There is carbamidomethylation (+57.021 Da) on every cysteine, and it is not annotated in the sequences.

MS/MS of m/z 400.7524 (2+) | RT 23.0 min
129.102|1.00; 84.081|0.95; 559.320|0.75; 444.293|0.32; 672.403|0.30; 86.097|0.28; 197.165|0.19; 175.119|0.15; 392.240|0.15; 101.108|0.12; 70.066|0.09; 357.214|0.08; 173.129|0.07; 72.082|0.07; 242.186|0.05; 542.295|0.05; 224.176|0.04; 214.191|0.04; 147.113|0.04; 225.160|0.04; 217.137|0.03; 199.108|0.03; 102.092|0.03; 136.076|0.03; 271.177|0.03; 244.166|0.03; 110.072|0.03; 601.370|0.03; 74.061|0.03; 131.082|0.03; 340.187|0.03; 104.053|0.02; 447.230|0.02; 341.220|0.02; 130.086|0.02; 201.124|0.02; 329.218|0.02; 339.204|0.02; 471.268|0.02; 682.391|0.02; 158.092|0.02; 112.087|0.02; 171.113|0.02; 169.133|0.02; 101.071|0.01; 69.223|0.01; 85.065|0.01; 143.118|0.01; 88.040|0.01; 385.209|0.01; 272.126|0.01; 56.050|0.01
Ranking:
* KIN[Deamidated]GVLR	90%
* KIN[Deamidated]GVIR	10%
Formula: C35H65N11O10 | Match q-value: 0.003 | Residues the ladder does not order: G4-L6
Assignments (first sequence): y1 +R at 175.119, y4 +GVL at 444.293, y5 +N[Deamidated] at 559.320, y6 +I at 672.403, b2 +KI at 242.186, b3 +N[Deamidated] at 357.214, y1-NH3 at 158.092, y2-NH3 at 271.177, y5-NH3 at 542.295, b2-H2O at 224.176, b2-NH3 at 225.160, b3-H2O at 339.204, b3-NH3 at 340.187, b4-NH3^2 at 199.108, a1 at 101.108, a2 at 214.191, a3 at 329.218, parent-NH3^2 at 392.240, int. N[Deamidated]GV at 272.126, int. IN[Deamidated]GV at 385.209, Imm-V at 72.082, Imm-K-NH3 at 84.081, Imm-L/I at 86.097, Imm-R-NH3 at 112.087

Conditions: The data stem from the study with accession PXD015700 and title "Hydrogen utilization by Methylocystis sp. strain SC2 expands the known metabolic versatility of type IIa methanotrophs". The sample was sourced from Methylocystis hydrogenophila. The study tests whether the type IIa methanotroph Methylocystis sp. strain SC2 can use hydrogen together with methane to raise biomass and protein yield. Cultures were grown at different CH4/O2 ratios with or without added H2, and their proteomes were compared by label-free proteomics. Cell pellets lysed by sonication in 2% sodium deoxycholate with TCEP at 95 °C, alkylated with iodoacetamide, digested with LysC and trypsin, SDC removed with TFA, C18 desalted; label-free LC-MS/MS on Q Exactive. The sample: strain: SC2; material: cells. Cleaved with trypsin. Mass spectrometer used: Q Exactive.